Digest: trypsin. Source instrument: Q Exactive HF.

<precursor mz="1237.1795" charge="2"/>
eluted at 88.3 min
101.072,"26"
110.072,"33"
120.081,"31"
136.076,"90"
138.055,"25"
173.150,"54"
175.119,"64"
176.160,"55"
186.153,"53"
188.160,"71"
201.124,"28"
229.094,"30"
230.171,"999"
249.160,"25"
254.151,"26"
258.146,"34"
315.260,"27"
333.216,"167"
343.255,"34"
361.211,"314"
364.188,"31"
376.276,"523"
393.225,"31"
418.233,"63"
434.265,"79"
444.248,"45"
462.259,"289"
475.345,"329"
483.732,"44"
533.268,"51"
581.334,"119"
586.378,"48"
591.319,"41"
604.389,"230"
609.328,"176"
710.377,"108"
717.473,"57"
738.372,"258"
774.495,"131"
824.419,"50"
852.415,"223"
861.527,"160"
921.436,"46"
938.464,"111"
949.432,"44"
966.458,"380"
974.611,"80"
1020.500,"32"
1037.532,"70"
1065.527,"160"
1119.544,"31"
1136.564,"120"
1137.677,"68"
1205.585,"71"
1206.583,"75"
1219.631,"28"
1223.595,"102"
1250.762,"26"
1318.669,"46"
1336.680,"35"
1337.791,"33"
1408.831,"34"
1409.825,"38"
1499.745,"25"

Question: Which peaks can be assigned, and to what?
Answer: 376.28 (y1 +K[TMT6plex]); 475.35 (y2 +V); 604.39 (y3 +E); 717.47 (y4 +I); 774.50 (y5 +G); 861.53 (y6 +S); 974.61 (y7 +L); 1137.68 (y8 +Y); 1250.76 (y9 +L); 1337.79 (y10 +S); 1408.83 (y11 +A); 361.21 (b1 +[TMT6plex]-M); 462.26 (b2 +T); 609.33 (b3 +F); 738.37 (b4 +E); 852.42 (b5 +N); 966.46 (b6 +N); 1065.53 (b7 +V); 1136.56 (b8 +A); 1223.60 (b9 +S); 1336.68 (b10 +L); 1499.75 (b11 +Y); 586.38 (y3-H2O); 444.25 (b2-H2O); 591.32 (b3-H2O); 949.43 (b6-NH3); 1119.54 (b8-NH3); 1205.59 (b9-H2O); 1318.67 (b10-H2O); 333.22 (a1); 434.27 (a2); 581.33 (a3); 710.38 (a4); 824.42 (a5); 938.46 (a6); 1037.53 (a7); 201.12 (SL internal); 229.09 (NN internal); 258.15 (VAS internal); 364.19 (SLY internal); 120.08 (imm(F)); 136.08 (imm(Y)); 230.17 (whole tag); 1206.58 (b9-H2O isotope); 1409.83 (y11 isotope)

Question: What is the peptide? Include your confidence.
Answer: [TMT6plex]-MTFENNVASLYLSGIEVK[TMT6plex] (secure)